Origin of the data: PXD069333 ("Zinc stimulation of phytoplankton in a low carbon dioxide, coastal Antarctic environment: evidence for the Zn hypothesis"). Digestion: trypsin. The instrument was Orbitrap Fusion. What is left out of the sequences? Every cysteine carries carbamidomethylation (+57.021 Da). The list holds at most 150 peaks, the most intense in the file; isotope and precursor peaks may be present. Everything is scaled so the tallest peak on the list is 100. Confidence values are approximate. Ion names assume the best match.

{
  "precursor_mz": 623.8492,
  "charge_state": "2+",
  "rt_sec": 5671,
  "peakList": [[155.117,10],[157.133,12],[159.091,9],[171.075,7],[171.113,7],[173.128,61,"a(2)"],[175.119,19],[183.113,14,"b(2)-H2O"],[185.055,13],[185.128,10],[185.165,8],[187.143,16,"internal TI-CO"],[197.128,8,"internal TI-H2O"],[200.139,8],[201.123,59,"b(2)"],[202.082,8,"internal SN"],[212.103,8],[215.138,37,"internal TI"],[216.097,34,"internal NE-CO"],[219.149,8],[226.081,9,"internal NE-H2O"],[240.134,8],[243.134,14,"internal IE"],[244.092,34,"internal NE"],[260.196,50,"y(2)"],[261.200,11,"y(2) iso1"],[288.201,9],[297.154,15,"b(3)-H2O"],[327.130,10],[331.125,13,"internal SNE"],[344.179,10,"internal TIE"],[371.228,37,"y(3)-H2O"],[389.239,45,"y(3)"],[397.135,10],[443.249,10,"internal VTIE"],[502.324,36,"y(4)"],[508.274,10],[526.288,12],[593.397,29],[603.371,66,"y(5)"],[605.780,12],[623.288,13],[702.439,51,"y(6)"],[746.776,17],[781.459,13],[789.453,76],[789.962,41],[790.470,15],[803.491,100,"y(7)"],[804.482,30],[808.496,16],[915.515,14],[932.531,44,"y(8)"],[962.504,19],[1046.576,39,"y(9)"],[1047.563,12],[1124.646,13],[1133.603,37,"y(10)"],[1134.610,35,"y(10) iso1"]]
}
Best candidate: LSNETVTIELK (confident, 99%)
Bonds covered: 9 of 10; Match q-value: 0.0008; Measured neutral mass: 1245.684 Da